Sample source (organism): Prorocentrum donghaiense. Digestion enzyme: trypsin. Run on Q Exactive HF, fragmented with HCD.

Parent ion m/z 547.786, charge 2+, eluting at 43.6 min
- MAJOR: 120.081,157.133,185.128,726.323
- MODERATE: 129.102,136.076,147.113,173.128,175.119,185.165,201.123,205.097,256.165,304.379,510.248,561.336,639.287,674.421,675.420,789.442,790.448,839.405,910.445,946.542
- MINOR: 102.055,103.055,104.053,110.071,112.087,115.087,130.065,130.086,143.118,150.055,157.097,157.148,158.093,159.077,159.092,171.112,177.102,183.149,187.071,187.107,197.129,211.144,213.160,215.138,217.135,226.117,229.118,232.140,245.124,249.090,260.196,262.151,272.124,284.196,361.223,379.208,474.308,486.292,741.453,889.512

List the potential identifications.
  ALALSEMFGR - 99%

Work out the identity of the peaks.
  175.12 y1
  232.14 y2
  379.21 y3
  510.25 y4
  639.29 y5
  726.32 y6
  839.41 y7
  910.45 y8
  185.13 b2
  256.17 b3
  158.09 y1-NH3
  157.13 a2
  173.13 int(LS-CO)
  177.10 int(FG-CO)
  201.12 int(LS)
  205.10 int(FG)
  102.06 imm(E)
  104.05 imm(M)
  112.09 imm(R-NH3)
  120.08 imm(F)

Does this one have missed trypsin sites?
Zero missed sites.